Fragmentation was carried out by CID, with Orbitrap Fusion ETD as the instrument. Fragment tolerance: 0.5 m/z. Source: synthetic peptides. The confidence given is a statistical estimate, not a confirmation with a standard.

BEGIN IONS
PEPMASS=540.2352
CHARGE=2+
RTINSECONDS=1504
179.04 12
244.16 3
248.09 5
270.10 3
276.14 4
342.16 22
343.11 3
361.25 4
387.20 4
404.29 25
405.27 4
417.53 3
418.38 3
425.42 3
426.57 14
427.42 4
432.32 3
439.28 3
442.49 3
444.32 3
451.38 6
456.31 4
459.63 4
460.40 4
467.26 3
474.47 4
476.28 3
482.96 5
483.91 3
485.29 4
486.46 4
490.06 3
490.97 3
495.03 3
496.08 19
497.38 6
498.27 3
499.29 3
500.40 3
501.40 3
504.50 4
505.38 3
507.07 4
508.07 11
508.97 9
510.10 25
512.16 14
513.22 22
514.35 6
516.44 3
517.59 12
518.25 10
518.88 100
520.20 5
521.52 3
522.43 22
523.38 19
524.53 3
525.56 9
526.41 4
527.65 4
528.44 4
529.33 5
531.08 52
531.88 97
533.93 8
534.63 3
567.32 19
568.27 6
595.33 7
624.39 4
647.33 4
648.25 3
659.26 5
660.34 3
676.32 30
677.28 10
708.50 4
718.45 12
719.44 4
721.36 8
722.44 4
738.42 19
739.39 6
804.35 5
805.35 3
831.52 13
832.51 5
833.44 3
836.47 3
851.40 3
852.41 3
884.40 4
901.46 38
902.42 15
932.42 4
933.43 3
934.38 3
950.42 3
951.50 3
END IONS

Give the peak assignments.
  179.04 y1
  342.16 y2
  513.22 y4
  676.32 y5
  804.35 y6
  951.50 y7
  276.14 b2
  404.29 b3
  567.32 b4
  624.39 b5
  738.42 b6
  901.46 b7
  659.26 y5-NH3
  387.20 b3-NH3
  721.36 b6-NH3
  884.40 b7-NH3
  531.08 parent-H2O++
  405.27 b3 isotope
  514.35 y4 isotope
  568.27 b4 isotope
  677.28 y5 isotope
  722.44 b6-NH3 isotope
  739.39 b6 isotope
  805.35 y6 isotope
  902.42 b7 isotope

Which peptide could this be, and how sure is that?
KFQYGNYC[Carbamidomethyl]
Certainty: 0.99

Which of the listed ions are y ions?
y1, y2, y4, y5, y6 and y7.